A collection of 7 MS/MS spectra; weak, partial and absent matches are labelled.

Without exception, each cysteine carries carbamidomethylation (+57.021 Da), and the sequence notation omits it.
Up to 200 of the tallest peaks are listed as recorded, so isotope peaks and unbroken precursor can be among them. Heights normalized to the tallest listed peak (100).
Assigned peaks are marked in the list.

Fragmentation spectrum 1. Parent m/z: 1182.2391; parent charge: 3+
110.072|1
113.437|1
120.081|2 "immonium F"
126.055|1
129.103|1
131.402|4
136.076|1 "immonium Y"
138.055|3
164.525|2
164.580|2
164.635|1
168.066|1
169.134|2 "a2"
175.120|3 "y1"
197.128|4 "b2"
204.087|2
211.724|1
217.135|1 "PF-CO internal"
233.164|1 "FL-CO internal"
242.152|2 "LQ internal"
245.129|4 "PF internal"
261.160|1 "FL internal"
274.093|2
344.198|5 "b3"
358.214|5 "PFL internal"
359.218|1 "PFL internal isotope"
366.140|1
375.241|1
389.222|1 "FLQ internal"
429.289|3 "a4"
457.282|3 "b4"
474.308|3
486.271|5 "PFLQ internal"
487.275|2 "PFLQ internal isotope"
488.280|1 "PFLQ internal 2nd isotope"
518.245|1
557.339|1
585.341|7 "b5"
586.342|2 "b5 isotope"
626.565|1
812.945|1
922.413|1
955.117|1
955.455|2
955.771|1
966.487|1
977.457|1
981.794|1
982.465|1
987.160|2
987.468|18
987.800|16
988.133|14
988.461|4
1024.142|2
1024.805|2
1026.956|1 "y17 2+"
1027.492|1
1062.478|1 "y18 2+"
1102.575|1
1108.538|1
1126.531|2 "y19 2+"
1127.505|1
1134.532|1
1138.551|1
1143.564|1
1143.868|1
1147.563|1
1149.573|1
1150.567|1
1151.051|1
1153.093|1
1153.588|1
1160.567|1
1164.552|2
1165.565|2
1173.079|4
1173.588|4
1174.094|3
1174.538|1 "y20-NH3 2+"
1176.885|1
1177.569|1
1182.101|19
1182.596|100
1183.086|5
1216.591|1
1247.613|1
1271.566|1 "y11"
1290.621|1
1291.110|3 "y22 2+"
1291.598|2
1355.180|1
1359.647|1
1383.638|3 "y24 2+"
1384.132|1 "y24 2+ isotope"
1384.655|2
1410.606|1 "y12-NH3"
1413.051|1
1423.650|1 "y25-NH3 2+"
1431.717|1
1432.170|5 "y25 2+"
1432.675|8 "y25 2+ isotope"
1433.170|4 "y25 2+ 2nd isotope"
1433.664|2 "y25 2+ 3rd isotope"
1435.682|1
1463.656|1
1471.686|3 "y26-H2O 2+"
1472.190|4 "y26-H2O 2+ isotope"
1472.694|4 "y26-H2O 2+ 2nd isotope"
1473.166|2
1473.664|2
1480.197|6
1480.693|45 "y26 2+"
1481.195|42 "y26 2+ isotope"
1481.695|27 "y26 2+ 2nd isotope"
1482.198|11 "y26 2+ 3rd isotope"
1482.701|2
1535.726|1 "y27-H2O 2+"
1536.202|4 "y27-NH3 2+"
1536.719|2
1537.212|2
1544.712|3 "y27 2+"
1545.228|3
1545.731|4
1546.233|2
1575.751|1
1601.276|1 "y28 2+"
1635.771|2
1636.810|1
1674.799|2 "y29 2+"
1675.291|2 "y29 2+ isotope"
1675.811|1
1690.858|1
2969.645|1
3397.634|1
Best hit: VPFLQPPGQSQ[Deamidated]LQASYVEFRPSQGCSPGYYR
Probability correct: 45%
Next best: VPFLQPPGQ[Deamidated]SQLQASYVEFRPSQGCSPGYYR - 25%; VPFLQPPGQSQLQ[Deamidated]ASYVEFRPSQGCSPGYYR - 15%
The fragments leave the site open.
From protein: Isoform 1 of Laminin subunit alpha-3 (LAMA3, Q16787-1)
Protein positions: 35-65
Measured neutral mass: 3543.695 Da

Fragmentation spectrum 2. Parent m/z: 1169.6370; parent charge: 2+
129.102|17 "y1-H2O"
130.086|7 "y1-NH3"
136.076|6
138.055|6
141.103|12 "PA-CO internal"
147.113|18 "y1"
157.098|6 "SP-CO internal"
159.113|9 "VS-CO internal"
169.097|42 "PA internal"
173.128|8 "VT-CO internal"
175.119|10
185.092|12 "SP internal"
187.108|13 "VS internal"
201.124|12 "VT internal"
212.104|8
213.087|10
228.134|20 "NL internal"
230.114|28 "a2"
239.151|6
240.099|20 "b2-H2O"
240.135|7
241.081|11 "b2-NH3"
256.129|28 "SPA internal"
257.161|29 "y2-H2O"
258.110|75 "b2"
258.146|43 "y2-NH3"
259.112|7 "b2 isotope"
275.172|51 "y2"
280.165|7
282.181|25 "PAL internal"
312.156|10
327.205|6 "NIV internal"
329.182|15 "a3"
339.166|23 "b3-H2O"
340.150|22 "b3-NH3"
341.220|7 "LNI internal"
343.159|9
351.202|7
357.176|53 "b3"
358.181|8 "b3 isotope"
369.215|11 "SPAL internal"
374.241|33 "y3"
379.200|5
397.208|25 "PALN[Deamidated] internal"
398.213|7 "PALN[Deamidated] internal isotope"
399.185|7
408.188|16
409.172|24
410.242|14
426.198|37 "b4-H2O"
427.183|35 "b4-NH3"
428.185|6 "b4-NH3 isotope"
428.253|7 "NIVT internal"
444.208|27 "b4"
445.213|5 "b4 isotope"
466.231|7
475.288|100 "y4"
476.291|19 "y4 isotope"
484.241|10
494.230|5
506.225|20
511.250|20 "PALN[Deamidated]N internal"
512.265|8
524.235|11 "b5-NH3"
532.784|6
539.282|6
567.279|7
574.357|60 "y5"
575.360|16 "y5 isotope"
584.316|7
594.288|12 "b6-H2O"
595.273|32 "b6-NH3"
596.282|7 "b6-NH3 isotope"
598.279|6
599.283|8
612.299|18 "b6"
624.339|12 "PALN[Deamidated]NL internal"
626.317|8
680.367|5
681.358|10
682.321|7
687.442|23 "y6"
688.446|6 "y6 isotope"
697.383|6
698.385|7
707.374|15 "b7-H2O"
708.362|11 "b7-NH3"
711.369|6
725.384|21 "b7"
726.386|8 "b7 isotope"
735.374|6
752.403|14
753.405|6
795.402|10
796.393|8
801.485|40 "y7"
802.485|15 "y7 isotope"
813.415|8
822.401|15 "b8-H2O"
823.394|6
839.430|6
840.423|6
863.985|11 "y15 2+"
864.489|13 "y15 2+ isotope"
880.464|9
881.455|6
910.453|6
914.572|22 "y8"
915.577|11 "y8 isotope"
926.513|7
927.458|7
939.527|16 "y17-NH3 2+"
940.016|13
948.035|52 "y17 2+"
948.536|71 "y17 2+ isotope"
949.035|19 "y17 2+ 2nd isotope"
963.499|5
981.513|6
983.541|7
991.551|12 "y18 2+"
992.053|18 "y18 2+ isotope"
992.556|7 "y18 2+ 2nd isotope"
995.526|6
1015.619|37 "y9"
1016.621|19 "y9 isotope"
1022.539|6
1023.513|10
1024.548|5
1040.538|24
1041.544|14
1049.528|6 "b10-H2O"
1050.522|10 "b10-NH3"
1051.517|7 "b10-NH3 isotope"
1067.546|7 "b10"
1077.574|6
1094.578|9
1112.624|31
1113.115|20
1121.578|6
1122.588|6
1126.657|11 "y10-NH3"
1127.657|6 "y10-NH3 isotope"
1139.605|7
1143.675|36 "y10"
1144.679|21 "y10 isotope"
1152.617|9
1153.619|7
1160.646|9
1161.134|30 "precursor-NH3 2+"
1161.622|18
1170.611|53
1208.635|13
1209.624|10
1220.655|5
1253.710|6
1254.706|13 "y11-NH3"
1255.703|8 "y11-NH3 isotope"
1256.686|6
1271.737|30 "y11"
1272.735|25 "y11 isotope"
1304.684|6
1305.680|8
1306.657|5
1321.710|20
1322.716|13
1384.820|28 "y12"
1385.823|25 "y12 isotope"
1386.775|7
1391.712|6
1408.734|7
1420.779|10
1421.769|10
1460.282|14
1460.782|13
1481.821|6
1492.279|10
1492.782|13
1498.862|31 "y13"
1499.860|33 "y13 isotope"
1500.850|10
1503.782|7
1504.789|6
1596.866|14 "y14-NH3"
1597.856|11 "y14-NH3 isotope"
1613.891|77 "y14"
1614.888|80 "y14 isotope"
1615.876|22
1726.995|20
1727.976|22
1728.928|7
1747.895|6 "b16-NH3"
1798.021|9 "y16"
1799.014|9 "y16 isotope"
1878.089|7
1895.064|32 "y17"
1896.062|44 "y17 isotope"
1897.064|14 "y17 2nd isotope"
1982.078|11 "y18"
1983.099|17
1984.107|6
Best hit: QEVSPALN[Deamidated]NLQQTLNIVTVQK
Probability correct: 65%
Next best: QEVSPALNN[Deamidated]LQQTLNIVTVQK - 35%
The fragments leave the site open.
From protein: Laminin subunit alpha-3 (LAMA3, Q16787)
Protein positions: 2239-2259
Measured neutral mass: 2337.259 Da

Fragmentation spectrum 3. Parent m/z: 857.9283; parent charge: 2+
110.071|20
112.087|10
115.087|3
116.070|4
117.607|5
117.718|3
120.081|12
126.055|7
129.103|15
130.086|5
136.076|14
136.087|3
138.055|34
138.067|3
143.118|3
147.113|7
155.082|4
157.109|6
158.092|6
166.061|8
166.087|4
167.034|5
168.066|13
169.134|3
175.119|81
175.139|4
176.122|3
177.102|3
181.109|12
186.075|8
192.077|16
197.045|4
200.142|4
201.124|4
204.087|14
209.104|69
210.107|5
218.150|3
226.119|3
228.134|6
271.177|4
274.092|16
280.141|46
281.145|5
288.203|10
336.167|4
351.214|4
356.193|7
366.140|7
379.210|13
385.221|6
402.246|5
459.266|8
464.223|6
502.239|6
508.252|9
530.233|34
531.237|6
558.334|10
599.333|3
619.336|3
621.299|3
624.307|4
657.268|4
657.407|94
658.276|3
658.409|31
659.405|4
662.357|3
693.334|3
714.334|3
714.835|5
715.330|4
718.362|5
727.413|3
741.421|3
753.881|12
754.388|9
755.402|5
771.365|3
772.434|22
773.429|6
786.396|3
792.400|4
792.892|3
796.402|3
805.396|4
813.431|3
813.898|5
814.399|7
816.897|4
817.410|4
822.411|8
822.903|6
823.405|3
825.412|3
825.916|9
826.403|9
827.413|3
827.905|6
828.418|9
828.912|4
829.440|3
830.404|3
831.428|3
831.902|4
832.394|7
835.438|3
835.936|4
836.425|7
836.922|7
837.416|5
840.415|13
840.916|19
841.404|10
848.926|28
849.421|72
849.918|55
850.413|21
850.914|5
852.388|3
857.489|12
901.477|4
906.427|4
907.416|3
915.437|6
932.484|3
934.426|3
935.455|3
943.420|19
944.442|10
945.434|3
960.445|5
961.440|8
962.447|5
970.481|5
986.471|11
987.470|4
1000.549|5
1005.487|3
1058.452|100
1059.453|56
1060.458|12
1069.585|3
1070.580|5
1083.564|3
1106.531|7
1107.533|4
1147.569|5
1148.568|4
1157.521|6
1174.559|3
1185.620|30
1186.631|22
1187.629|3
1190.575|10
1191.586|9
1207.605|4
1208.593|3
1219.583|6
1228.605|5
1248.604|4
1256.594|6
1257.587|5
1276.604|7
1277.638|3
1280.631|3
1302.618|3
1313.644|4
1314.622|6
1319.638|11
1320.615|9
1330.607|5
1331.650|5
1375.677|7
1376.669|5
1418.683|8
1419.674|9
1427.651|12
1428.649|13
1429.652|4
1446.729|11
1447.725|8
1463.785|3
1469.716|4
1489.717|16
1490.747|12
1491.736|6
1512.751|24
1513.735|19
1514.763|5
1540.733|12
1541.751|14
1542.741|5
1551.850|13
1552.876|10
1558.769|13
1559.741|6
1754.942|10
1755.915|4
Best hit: no confident match
Measured neutral mass: 1713.842 Da

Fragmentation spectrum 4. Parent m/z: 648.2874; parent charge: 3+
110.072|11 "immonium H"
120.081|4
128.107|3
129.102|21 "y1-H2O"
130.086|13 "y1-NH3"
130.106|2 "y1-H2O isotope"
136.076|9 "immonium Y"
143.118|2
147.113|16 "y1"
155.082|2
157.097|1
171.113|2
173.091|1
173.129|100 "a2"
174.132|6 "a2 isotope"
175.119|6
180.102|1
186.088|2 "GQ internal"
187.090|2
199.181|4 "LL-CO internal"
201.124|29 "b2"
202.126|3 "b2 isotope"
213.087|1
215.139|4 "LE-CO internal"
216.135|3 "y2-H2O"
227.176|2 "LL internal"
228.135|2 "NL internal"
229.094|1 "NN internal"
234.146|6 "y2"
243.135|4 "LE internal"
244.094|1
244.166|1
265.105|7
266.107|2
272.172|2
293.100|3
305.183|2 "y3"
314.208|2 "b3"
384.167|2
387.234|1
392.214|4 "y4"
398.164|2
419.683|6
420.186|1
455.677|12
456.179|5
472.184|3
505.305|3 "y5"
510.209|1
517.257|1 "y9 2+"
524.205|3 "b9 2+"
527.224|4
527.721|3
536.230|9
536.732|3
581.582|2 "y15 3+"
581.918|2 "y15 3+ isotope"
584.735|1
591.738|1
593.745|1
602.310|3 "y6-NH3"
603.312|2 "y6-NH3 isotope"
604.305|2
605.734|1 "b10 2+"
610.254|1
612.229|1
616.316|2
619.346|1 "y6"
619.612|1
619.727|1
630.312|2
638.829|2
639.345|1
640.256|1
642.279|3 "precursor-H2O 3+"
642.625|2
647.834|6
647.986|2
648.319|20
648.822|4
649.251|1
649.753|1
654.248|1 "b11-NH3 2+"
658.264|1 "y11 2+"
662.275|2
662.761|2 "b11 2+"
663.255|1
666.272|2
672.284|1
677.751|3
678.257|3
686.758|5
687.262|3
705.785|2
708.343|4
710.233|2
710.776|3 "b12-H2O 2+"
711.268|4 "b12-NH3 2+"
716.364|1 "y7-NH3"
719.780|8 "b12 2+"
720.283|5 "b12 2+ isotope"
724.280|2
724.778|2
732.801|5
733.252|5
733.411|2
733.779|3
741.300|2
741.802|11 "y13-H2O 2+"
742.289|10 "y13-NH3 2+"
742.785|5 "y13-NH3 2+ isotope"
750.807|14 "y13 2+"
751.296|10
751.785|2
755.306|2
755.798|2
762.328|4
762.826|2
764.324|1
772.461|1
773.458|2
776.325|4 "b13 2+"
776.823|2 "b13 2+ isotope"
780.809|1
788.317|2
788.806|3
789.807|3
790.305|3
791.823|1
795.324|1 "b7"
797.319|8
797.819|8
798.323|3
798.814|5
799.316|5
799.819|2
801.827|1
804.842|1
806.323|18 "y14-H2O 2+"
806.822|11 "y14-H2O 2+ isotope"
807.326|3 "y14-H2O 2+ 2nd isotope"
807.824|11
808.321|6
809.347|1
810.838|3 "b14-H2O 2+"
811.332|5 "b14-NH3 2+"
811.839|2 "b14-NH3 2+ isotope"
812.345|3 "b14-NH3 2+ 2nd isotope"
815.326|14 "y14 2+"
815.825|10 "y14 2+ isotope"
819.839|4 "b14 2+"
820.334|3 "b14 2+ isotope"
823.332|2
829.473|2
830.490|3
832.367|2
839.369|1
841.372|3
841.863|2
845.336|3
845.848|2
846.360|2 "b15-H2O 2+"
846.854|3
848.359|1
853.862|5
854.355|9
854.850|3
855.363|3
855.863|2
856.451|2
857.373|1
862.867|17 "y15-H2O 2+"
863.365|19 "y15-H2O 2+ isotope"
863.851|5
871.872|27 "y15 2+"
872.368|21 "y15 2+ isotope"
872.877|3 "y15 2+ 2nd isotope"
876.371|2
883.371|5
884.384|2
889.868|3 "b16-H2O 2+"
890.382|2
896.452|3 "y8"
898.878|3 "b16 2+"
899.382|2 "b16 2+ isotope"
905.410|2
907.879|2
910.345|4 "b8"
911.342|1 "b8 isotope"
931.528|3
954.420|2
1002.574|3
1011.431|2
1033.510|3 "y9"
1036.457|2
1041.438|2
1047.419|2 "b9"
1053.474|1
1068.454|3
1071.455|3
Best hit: SLLEGQEDHYNNLSASK with a calcium ion in place of two protons (+37.947 Da) (unlocalised)
Probability correct: 90%
From protein: Keratin, type I cytoskeletal 19 (KRT19, P08727)
Protein positions: 382-398
Measured neutral mass: 1941.840 Da

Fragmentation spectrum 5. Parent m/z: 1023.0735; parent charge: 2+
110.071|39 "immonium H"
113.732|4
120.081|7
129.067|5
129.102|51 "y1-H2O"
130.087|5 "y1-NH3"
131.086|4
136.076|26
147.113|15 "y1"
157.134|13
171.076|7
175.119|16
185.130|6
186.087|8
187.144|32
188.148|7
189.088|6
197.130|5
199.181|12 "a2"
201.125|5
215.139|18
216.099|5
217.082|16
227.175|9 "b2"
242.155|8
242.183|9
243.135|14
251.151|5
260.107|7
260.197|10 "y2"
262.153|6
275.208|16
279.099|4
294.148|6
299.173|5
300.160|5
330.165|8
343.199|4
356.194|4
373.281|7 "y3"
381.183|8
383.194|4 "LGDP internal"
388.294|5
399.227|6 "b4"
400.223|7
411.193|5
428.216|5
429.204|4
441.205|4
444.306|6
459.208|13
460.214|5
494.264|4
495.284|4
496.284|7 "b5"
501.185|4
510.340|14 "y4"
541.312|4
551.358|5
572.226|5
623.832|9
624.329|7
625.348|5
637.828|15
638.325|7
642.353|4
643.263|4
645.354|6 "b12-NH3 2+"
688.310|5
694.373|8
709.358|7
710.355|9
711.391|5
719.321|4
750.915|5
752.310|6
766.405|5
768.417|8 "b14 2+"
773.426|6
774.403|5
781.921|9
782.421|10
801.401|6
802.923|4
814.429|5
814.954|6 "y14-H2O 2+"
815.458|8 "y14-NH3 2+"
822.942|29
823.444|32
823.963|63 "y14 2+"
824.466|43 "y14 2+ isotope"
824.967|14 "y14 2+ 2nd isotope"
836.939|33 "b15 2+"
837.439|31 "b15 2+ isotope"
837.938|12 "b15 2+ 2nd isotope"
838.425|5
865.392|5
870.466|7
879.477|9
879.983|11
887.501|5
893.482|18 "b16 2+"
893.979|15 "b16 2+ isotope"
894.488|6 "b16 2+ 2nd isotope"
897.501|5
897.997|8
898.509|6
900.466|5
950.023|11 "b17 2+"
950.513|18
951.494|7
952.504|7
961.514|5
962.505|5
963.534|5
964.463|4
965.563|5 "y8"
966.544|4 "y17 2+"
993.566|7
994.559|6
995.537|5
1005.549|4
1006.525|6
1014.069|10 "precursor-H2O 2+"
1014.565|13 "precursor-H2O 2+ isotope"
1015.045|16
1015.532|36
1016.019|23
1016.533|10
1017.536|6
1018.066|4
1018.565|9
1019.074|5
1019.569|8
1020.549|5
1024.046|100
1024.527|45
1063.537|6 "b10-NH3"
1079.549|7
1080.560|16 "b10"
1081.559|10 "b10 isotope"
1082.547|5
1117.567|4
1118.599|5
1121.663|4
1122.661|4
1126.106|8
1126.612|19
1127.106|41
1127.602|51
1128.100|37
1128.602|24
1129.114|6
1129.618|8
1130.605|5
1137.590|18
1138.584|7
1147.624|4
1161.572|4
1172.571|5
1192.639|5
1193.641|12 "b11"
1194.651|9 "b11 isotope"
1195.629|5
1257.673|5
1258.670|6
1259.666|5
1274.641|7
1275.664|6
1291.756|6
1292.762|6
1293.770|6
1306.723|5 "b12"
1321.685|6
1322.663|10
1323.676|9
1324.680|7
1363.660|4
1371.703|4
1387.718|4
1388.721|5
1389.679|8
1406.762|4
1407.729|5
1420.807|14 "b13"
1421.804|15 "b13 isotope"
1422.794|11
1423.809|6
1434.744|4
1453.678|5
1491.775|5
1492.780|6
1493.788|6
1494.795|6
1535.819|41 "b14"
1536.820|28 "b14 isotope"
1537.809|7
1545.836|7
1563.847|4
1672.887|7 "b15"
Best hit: ILGDPEALRDLLNN[Deamidated]HILK
Probability correct: 95%
Calculated mass: 2044.1317 Da
Backbone bonds with an ion: 12 of 17
From protein: Transforming growth factor-beta-induced protein ig-h3 (TGFBI, Q15582)
Protein positions: 296-313
Measured neutral mass: 2044.132 Da
Residues whose order the peaks leave open: G3-D4, E6-D10

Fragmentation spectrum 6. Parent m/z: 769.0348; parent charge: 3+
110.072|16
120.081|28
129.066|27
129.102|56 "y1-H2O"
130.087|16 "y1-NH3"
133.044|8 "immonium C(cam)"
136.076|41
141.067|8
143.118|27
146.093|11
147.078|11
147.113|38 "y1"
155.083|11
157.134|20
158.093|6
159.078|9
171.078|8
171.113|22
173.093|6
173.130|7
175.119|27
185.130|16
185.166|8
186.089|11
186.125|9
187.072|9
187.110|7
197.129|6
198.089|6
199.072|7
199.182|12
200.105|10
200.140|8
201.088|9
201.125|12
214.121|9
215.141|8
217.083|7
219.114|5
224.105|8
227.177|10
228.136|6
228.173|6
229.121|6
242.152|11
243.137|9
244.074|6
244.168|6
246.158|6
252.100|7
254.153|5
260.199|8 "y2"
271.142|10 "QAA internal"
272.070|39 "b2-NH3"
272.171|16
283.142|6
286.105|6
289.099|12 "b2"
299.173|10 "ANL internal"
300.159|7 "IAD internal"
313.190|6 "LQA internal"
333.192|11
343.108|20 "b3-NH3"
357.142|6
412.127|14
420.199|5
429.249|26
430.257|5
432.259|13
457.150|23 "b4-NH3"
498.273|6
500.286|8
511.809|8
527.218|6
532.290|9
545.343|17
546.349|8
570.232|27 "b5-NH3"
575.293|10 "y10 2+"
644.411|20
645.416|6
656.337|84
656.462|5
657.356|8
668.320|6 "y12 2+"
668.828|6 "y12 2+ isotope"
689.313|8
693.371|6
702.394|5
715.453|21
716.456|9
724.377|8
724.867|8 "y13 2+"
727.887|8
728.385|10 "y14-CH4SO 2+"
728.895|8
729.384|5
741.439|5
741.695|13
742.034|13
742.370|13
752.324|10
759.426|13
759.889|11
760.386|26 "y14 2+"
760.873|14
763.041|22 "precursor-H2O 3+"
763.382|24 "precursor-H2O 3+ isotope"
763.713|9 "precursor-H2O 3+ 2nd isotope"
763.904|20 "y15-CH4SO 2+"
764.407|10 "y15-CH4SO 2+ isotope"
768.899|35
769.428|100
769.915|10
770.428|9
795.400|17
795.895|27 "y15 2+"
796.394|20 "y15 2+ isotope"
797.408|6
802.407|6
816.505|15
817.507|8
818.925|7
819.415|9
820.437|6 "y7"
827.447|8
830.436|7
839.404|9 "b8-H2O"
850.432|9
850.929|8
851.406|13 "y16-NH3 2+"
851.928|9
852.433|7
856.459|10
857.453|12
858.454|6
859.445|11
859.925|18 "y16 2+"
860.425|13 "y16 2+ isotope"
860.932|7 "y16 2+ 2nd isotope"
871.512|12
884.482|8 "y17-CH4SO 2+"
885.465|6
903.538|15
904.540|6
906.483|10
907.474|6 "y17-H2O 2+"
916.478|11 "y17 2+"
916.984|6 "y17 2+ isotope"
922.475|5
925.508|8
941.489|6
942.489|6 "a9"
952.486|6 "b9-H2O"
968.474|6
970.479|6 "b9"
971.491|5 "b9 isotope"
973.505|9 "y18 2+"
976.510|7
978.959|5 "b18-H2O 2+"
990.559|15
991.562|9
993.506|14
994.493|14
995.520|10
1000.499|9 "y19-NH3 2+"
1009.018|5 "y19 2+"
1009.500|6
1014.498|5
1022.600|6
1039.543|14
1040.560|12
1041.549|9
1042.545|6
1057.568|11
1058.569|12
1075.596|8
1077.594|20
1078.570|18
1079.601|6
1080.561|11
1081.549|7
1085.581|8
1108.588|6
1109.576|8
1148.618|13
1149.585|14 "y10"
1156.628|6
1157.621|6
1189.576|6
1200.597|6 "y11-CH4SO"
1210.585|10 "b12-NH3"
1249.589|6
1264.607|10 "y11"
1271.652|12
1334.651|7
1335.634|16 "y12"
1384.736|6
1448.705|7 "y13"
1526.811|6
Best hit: QCANLQAAIADAEQ[Deamidated]RGEM[Oxidation]ALK
Probability correct: 90%
Calculated mass: 2304.0838 Da
Backbone bonds with an ion: 13 of 20
Measured neutral mass: 2304.083 Da
Residues whose order the peaks leave open: Q1-C2, A12-Q14, R15-A19

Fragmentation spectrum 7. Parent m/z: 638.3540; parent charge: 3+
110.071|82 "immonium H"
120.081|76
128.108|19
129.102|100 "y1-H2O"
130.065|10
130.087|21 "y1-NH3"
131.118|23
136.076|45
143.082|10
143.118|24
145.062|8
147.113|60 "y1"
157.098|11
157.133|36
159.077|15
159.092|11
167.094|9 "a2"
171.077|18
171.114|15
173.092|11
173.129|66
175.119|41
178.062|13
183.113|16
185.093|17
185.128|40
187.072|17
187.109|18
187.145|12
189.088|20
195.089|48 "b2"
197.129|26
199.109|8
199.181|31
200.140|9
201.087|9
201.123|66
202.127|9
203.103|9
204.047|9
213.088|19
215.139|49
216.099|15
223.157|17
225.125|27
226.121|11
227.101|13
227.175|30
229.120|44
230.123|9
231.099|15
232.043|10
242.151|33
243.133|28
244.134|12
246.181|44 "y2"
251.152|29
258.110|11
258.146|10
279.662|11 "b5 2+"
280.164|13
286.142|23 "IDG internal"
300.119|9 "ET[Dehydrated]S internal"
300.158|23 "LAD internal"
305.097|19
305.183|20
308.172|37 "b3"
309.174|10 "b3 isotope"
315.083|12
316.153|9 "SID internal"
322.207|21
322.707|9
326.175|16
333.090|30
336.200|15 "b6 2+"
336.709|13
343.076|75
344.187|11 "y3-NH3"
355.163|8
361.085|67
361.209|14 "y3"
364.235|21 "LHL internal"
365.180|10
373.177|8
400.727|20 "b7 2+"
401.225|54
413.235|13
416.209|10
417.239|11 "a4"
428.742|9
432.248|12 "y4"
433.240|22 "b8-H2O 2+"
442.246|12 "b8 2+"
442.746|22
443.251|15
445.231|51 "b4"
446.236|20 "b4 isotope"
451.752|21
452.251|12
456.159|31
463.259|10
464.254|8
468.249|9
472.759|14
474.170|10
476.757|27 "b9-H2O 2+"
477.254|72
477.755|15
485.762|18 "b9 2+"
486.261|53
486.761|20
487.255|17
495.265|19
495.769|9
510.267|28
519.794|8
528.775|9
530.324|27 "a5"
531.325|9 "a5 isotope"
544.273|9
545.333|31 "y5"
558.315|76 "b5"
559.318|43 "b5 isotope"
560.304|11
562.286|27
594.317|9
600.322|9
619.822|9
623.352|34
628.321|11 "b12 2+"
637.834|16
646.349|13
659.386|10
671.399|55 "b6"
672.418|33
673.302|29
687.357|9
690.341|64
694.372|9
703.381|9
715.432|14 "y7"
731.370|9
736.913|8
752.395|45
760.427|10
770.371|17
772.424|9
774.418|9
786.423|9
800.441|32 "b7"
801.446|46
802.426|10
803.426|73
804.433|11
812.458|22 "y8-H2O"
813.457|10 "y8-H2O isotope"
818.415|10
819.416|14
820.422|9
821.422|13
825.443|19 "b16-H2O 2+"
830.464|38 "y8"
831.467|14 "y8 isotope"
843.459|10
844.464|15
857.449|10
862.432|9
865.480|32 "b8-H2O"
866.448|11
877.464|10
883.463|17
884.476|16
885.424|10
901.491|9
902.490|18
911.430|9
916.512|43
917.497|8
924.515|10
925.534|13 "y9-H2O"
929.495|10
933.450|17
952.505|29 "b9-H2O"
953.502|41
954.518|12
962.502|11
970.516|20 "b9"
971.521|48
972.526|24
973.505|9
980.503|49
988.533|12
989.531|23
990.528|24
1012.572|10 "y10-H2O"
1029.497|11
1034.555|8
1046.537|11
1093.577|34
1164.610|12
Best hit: GHLHLLET[Dehydrated]SIDGILADVK
Probability correct: 60%
Next best: GHLHLLETS[Dehydrated]IDGILADVK - 25%
The fragments leave the site open.
From protein: Laminin subunit gamma-2 (LAMC2, Q13753)
Protein positions: 1154-1171
Measured neutral mass: 1912.040 Da

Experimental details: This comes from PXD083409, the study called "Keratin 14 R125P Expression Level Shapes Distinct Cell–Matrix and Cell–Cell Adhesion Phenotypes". Source species: Homo sapiens. The digestion used trypsin. MS instrument: Q Exactive HF.